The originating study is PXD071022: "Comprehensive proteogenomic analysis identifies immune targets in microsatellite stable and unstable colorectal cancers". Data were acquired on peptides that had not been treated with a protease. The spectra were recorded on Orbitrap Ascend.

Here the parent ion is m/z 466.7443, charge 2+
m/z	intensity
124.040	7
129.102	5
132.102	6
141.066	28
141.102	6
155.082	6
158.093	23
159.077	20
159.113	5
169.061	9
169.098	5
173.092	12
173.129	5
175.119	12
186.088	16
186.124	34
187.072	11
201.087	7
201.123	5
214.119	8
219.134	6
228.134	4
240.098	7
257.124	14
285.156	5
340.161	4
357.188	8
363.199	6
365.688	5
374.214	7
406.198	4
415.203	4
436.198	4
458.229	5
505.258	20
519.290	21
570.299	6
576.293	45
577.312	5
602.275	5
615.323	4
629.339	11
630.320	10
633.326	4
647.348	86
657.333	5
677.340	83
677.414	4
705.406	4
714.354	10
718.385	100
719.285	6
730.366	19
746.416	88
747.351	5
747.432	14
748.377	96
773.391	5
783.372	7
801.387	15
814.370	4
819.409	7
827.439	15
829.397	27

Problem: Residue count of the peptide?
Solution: It has 9 residues.

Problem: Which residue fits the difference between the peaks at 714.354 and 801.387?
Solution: The peaks are 87.033 apart, matching serine (S) with residue mass 87.032.

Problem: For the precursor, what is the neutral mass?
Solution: 931.474 Da, calculated as (m/z − 1.00728) × 2.

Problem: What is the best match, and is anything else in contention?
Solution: GEVQRSGSL
Chance of being right: 99%
Next best: none

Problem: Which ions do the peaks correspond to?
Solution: 132.10 -> y1+, 219.13 -> y2+, 519.29 -> y5+, 647.35 -> y6+, 746.42 -> y7+, 187.07 -> b2+, 570.30 -> b5+, 657.33 -> b6+, 714.35 -> b7+, 801.39 -> b8+, 201.12 -> y2-H2O+, 629.34 -> y6-H2O+, 630.32 -> y6-NH3+, 169.06 -> b2-H2O+, 783.37 -> b8-H2O+, 159.08 -> a2+, 773.39 -> a8+, 458.23 -> p-NH3++

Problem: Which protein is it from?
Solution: Unconventional myosin-XVB (MYO15B, Q96JP2), residues 1828 to 1836.